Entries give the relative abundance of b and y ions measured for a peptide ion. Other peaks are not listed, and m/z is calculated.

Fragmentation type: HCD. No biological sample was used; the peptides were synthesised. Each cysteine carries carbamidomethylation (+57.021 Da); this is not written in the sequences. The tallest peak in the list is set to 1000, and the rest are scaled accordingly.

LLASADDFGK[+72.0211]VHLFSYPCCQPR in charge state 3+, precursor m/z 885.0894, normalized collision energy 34
- 175.119 327 = y1+
- 227.175 1000 = b2+
- 272.172 174 = y2+
- 298.213 158 = b3+
- 967.488 31 = b17++
- 1041.980 243 = y16++
- 1099.493 144 = y17++
- 1270.589 111 = y21++

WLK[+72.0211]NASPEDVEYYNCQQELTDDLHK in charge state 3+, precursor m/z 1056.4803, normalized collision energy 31
- 147.113 240 = y1+
- 284.172 382 = y2+
- 300.171 490 = b2+
- 397.256 216 = y3+
- 435.229 22 = b7++
- 500.287 1000 = b3+
- 512.283 209 = y4+
- 557.264 107 = b9++
- 606.798 31 = b10++
- 614.330 118 = b4+
- 627.310 255 = y5+
- 671.320 34 = b11++
- 685.367 276 = b5+
- 728.357 533 = y6+
- 772.399 97 = b6+
- 834.383 113 = b13++
- 841.441 299 = y7+
- 913.904 34 = y14++
- 970.484 182 = y8+
- 998.494 16 = b8+
- 1098.543 246 = y9+
- 1113.521 45 = b9+
- 1212.589 35 = b10+
- 1226.601 20 = y10+
- 1242.037 8 = y20++
- 1271.066 289 = b20++
- 1277.556 9 = y21++
- 1341.632 251 = b11+
- 1491.177 20 = y24++
- 1504.695 85 = b12+
- 1826.801 14 = y14+

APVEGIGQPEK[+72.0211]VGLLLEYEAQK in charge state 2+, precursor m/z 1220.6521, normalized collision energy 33
- 147.113 517 = y1+
- 169.097 767 = b2+
- 268.166 527 = b3+
- 275.171 282 = y2+
- 346.208 1000 = y3+
- 397.208 839 = b4+
- 454.230 729 = b5+
- 567.314 726 = b6+
- 638.314 949 = y5+
- 724.393 525 = b14++
- 752.394 988 = b8+
- 767.357 726 = y6+
- 880.441 612 = y7+
- 993.525 779 = y8+
- 1163.631 915 = y10+
- 1262.699 479 = y11+
- 1688.911 782 = y14+

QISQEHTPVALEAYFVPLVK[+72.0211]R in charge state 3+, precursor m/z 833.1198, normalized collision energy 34
- 175.119 236 = y1+
- 242.150 50 = b2+
- 342.724 116 = y5++
- 375.235 21 = y2+
- 392.258 41 = y6++
- 457.241 17 = b4+
- 461.225 24 = b8++
- 474.303 58 = y3+
- 510.759 23 = b9++
- 546.278 96 = b10++
- 587.388 56 = y4+
- 602.820 34 = b11++
- 667.341 110 = b12++
- 684.440 1000 = y5+
- 702.859 55 = b13++
- 783.509 273 = y6+
- 824.390 69 = b7+
- 930.577 399 = y7+
- 1020.511 39 = b9+
- 1091.548 111 = b10+
- 1093.641 184 = y8+
- 1164.678 152 = y9+
- 1204.632 27 = b11+
- 1293.720 67 = y10+
- 1333.675 26 = b12+
- 1404.712 35 = b13+